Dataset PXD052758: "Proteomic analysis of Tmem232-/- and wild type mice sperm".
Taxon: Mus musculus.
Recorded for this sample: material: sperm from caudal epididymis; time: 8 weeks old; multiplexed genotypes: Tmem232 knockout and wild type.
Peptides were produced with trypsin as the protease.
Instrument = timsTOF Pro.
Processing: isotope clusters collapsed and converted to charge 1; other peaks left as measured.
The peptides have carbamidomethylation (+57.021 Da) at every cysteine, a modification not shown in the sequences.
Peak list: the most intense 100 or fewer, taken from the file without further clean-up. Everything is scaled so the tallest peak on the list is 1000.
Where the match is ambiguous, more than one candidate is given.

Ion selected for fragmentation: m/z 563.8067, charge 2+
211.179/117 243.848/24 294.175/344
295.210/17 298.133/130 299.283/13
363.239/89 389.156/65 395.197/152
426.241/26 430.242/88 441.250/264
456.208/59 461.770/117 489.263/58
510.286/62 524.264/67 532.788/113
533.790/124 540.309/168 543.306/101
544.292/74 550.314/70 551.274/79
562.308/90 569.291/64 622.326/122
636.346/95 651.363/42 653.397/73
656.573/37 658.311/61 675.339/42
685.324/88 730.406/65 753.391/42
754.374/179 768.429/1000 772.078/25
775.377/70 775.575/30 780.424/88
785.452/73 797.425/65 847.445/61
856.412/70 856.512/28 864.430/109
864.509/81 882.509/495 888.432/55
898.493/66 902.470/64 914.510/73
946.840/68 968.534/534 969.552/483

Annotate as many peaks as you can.
y2 = 294.175, y3 = 441.250, b5-H2O = 456.208, y4 = 540.309, b6-H2O = 569.291, y5 = 653.397, y6 = 768.429, y8 = 968.534

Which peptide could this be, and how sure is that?
GTSLDLVFFK
How sure: 0.99

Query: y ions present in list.
y2, y3, y4, y5, y6 and y8.

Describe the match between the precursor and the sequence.
Expected m/z 563.8108; deviation -7.2 ppm.